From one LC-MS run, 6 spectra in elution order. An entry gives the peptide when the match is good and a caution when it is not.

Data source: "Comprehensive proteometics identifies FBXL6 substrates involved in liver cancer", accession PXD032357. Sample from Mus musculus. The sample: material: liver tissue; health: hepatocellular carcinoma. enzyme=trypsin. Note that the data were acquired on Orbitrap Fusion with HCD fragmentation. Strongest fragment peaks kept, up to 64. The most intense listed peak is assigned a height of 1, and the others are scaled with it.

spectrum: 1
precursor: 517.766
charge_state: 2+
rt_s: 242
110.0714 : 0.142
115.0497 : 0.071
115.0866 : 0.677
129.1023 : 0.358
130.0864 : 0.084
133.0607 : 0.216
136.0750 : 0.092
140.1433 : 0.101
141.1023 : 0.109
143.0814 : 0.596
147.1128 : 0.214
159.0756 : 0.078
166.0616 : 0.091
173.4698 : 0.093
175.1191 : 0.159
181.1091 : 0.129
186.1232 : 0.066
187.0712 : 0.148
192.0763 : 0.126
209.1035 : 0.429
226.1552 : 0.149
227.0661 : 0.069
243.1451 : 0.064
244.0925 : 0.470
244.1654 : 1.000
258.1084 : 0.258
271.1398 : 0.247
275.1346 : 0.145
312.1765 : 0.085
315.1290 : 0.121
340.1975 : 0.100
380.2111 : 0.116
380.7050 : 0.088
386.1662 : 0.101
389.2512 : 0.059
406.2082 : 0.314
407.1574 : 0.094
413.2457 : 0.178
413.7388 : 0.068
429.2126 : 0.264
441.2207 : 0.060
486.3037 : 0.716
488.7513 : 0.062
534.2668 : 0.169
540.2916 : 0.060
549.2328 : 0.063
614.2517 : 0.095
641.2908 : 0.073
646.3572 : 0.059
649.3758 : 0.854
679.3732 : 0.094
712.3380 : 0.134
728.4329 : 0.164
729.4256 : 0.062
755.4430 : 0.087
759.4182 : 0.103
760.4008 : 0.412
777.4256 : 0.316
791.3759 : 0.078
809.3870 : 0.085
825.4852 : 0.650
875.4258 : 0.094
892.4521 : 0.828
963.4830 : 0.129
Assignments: 147.1128 (y1 +K); 244.1654 (y2 +P); 486.3037 (y3 +K(gg)); 777.4256 (y5 +QY); 892.4521 (y6 +D); 963.4830 (y7 +A); 143.0814 (b2 +AA); 258.1084 (b3 +D); 386.1662 (b4 +Q); 549.2328 (b5 +Y); 791.3759 (b6 +K(gg)); 129.1023 (y1-H2O); 130.0864 (y1-NH3); 226.1552 (y2-H2O); 760.4008 (y5-NH3); 380.7050 (y5-NH3++); 875.4258 (y6-NH3); 115.0866 (a2); 159.0756 (int. AD-CO); 187.0712 (int. AD); 244.0925 (int. DQ); 315.1290 (int. ADQ); 340.1975 (int. K(gg)P); 406.2082 (int. YK(gg)); 407.1574 (int. DQY); 534.2668 (int. QYK(gg)); 136.0750 (immonium Y)
Proposed sequence: AADQYK(gg)PK (confident)
Mods: a diglycine remnant of ubiquitin on K6; Cleavages seen: 7 of 7

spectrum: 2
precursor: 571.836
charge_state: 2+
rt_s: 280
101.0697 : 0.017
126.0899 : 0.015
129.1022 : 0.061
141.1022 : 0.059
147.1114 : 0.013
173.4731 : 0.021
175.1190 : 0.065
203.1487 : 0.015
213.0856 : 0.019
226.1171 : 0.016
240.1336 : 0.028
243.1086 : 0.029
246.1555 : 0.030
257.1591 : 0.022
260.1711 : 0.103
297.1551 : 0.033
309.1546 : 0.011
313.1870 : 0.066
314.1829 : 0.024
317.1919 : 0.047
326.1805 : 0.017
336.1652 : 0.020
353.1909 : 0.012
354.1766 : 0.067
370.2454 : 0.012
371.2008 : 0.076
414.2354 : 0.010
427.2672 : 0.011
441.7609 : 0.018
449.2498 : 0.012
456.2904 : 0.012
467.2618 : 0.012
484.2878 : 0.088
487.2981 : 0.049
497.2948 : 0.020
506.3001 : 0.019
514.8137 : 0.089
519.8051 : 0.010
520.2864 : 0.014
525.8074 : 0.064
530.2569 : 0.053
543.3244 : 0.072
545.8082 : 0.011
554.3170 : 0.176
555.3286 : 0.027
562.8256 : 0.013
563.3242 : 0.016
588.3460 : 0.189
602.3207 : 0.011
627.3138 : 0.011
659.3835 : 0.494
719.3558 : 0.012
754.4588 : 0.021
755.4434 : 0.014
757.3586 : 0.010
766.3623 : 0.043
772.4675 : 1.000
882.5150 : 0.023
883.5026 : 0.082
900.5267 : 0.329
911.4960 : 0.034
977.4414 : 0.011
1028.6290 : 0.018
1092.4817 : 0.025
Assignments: 147.1114 (y1 +K); 659.3835 (y5); 772.4675 (y6 +I); 900.5267 (y7 +Q); 371.2008 (b2 +K(gg)Q); 484.2878 (b3 +I); 129.1022 (y1-H2O); 370.2454 (y3-H2O); 754.4588 (y6-H2O); 755.4434 (y6-NH3); 882.5150 (y7-H2O); 883.5026 (y7-NH3); 441.7609 (y7-H2O++); 353.1909 (b2-H2O); 354.1766 (b2-NH3); 467.2618 (b3-NH3); 456.2904 (a3); 562.8256 (precursor-H2O++); 563.3242 (precursor-NH3++); 101.0697 (immonium Q)
Proposed sequence: K(gg)QIRDQLK (tentative); or QK(gg)IRDQLK (doubtful)

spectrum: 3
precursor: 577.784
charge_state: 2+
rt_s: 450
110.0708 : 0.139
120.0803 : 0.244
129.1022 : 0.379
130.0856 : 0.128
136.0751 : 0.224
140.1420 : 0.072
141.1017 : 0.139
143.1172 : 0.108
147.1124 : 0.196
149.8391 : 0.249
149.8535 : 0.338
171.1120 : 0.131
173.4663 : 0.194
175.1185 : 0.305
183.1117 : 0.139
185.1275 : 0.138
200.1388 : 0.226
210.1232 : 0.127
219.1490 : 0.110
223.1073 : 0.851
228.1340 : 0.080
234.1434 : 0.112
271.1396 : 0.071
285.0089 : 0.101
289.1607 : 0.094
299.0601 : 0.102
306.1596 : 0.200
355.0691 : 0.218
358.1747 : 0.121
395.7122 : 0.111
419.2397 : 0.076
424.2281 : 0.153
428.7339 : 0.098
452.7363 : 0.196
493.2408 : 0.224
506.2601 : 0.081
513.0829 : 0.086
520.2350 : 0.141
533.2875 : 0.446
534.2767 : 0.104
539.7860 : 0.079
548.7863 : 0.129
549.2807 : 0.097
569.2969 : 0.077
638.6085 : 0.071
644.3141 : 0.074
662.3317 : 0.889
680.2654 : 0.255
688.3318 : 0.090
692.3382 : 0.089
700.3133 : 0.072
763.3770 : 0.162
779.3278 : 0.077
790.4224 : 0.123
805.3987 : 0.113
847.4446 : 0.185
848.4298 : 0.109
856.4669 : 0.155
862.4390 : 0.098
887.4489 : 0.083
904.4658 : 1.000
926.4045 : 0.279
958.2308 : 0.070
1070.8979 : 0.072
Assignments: 175.1185 (y1 +R); 306.1596 (y2 +M); 419.2397 (y3 +I); 533.2875 (y4 +N); 662.3317 (y5 +E); 904.4658 (y6 +K(gg)); 452.7363 (y6++); 534.2767 (y7++ +Y); 493.2408 (b3 +SYK(gg)); 644.3141 (y5-H2O); 887.4489 (y6-NH3); 223.1073 (a2); 136.0751 (immonium Y)
Proposed sequence: SYK(gg)ENIMR (confident)
Mods: a diglycine remnant of ubiquitin on K3; Cleavages seen: 7 of 7

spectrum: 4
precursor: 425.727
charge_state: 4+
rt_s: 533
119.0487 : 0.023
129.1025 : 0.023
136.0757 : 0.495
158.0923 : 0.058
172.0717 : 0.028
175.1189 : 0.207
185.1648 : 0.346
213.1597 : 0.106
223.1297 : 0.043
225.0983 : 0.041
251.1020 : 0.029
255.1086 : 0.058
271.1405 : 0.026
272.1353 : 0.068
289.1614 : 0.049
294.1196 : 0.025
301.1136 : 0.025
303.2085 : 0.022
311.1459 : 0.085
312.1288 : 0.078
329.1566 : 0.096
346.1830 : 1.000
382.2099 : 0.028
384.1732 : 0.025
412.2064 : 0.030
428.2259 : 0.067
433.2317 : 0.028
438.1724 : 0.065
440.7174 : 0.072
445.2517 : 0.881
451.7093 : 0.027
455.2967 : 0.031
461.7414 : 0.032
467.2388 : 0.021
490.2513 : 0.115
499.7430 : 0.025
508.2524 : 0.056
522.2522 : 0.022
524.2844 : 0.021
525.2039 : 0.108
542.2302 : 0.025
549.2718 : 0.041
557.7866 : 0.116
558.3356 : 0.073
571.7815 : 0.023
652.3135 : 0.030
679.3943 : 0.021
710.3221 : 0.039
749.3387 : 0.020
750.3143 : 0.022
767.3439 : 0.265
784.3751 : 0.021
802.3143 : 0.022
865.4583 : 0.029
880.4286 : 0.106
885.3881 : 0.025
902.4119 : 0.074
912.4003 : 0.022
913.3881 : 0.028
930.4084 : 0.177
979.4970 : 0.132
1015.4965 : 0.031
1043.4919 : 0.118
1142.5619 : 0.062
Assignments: 175.1189 (y1 +R); 289.1614 (y2 +N); 346.1830 (y3 +G); 445.2517 (y4 +V); 223.1297 (y4++); 558.3356 (y5 +L); 213.1597 (b2 +VL); 455.2967 (b3 +K(gg)); 679.3943 (b5 +SH); 979.4970 (b8 +GQD); 490.2513 (b8++); 1142.5619 (b9 +Y); 571.7815 (b9++); 158.0923 (y1-NH3); 272.1353 (y2-NH3); 329.1566 (y3-NH3); 428.2259 (y4-NH3); 185.1648 (a2); 172.0717 (int. GN); 225.0983 (int. SH); 271.1405 (int. VGN); 301.1136 (int. GQD); 438.1724 (int. HGQD); 467.2388 (int. K(gg)SH); 136.0757 (immonium Y)
Proposed sequence: VLK(gg)SHGQDYLVGNR (confident)
Mods: a diglycine remnant of ubiquitin on K3; Cleavages seen: 9 of 13

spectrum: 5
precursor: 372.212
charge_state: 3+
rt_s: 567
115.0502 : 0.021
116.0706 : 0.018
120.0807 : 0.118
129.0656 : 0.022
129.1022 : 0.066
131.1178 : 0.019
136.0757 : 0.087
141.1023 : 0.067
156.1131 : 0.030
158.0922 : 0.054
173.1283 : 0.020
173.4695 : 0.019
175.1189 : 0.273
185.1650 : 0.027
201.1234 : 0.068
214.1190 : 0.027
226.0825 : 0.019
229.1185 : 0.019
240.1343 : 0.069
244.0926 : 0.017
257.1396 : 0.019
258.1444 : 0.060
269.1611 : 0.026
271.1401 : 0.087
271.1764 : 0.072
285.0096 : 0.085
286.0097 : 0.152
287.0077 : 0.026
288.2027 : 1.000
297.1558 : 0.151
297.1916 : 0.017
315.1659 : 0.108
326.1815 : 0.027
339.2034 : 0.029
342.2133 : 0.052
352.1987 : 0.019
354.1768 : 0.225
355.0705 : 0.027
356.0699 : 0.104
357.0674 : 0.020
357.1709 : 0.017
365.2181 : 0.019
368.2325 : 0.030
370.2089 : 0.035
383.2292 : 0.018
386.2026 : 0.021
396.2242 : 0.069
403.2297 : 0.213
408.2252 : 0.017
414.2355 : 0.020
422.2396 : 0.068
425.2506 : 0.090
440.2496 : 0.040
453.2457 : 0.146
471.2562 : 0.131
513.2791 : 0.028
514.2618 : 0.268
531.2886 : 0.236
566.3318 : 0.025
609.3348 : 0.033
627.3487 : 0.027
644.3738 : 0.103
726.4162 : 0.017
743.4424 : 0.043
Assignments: 175.1189 (y1 +R); 288.2027 (y2 +I); 403.2297 (y3 +D); 531.2886 (y4 +Q); 644.3738 (y5 +L); 743.4424 (y6 +V); 471.2562 (b3 +EK(gg)V); 158.0922 (y1-NH3); 271.1764 (y2-NH3); 386.2026 (y3-NH3); 513.2791 (y4-H2O); 514.2618 (y4-NH3); 257.1396 (y4-H2O++); 627.3487 (y5-NH3); 726.4162 (y6-NH3); 354.1768 (b2-H2O); 453.2457 (b3-H2O); 566.3318 (b4-H2O); 201.1234 (int. DI-CO); 229.1185 (int. DI); 244.0926 (int. QD); 342.2133 (int. K(gg)V)
Proposed sequence: EK(gg)VLQDIR (confident)
Mods: a diglycine remnant of ubiquitin on K2; Cleavages seen: 6 of 7

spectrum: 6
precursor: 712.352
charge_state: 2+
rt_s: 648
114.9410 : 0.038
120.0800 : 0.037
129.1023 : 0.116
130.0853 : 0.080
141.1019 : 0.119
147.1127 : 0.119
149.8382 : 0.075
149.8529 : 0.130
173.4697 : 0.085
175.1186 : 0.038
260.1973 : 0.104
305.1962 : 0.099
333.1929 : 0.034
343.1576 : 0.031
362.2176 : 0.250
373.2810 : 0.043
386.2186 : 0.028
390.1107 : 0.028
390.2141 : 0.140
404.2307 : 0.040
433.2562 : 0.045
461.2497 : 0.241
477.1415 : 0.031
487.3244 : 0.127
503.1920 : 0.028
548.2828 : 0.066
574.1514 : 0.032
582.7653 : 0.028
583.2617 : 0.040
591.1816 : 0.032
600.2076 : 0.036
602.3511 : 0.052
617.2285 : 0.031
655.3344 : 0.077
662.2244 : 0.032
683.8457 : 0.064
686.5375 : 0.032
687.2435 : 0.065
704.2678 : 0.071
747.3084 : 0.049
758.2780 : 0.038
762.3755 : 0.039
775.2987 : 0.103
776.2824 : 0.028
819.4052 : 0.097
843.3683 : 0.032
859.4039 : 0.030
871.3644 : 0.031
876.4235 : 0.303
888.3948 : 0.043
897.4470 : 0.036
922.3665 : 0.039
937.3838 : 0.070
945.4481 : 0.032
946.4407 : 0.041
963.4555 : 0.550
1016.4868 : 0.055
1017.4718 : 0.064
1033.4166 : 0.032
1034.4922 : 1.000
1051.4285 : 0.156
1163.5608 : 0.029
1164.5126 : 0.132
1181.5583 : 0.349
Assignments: 147.1127 (y1 +K); 260.1973 (y2 +I); 373.2810 (y3 +L); 487.3244 (y4 +N); 602.3511 (y5 +D); 762.3755 (y6 +C(cam)); 819.4052 (y7 +G); 876.4235 (y8 +G); 963.4555 (y9 +S); 1034.4922 (y10 +A); 1181.5583 (y11 +F); 390.2141 (b2 +K(gg)F); 461.2497 (b3 +A); 548.2828 (b4 +S); 937.3838 (b8); 1051.4285 (b9 +N); 1164.5126 (b10 +L); 129.1023 (y1-H2O); 130.0853 (y1-NH3); 859.4039 (y8-NH3); 945.4481 (y9-H2O); 1016.4868 (y10-H2O); 1017.4718 (y10-NH3); 1163.5608 (y11-H2O); 1033.4166 (b9-H2O); 362.2176 (a2); 433.2562 (a3); 390.1107 (int. C(cam)DN); 503.1920 (int. C(cam)DNL); 120.0800 (immonium F)
Proposed sequence: K(gg)FASGGC(cam)DNLIK (confident)
Mods: a diglycine remnant of ubiquitin on K1 and carbamidomethylation on C7; Cleavages seen: 11 of 11